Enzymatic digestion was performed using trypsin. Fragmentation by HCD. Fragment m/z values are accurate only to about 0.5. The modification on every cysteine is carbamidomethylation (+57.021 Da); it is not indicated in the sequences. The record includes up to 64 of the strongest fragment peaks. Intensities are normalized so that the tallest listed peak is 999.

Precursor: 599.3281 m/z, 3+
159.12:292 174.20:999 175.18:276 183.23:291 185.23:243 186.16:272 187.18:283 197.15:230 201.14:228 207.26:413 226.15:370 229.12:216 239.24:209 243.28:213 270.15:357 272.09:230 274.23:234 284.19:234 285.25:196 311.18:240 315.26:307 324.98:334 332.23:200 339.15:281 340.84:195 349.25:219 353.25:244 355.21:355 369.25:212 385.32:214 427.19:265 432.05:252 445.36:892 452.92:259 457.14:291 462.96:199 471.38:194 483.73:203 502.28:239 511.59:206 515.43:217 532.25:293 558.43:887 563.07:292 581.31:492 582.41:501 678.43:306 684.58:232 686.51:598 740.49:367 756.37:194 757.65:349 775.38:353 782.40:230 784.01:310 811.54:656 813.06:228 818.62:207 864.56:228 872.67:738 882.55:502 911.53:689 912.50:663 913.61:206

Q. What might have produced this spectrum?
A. ASVKPDAAAIDAQLAQAR
Match probability: 99%

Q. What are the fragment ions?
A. 175.18 is y1 +R, 445.36 is y4 +AQA, 558.43 is y5 +L, 686.51 is y6 +Q, 757.65 is y7 +A, 872.67 is y8 +D, 159.12 is b2 +AS, 740.49 is b8, 462.96 is b10^2 +AI, 811.54 is b9 or b17^2

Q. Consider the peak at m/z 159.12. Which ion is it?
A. The identity of the m/z 159.12 peak is b2: the first 2 residues (AS), charge 1+.

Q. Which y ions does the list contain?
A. y1, y4, y5, y6, y7 and y8.